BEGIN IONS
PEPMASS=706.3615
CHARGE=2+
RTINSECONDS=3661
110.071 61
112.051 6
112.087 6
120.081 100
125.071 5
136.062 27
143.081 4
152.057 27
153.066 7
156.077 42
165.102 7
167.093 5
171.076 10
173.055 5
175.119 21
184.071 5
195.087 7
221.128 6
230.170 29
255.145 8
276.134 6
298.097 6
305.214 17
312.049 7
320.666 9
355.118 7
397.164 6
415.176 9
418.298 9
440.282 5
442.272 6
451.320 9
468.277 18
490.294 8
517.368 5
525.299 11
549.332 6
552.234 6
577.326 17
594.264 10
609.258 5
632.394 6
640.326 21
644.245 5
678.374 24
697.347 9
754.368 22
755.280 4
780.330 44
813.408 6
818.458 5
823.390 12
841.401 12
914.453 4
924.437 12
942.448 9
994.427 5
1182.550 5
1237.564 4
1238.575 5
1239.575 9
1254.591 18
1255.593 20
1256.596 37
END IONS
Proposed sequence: [TMTpro]-LVDGEC[Carbamidomethyl]STAR
Certainty: 90%
Modified residues: a TMTpro tag on the N-terminus and carbamidomethylation on C6; Elemental formula: C51[13C]7H99N15[15N]2O21S; Precursor error: -0.9 ppm; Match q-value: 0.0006; Source protein: Tyrosine-protein phosphatase non-receptor type 21 (PTPN21, Q16825); Position in protein: 908-917; Species: Homo sapiens; Residues the ladder does not order: G4-E5, C6-A9
Ion assignments: 175.119 y_1, 594.264 y_5, 780.330 y_7, 994.427 y_9, 418.298 b_1, 517.368 b_2, 632.394 b_3, 818.458 b_5, 112.087 Imm-R-NH3, 305.214 cleaved tag

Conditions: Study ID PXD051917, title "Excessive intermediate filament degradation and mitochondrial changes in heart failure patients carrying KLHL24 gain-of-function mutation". The biological source of the sample is Homo sapiens. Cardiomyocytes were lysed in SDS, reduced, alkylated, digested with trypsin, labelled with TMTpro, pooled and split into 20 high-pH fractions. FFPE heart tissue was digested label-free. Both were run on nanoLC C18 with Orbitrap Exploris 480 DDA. Proteins were cut into peptides with trypsin. Acquisition details: instrument Orbitrap Exploris 480, fragmentation HCD.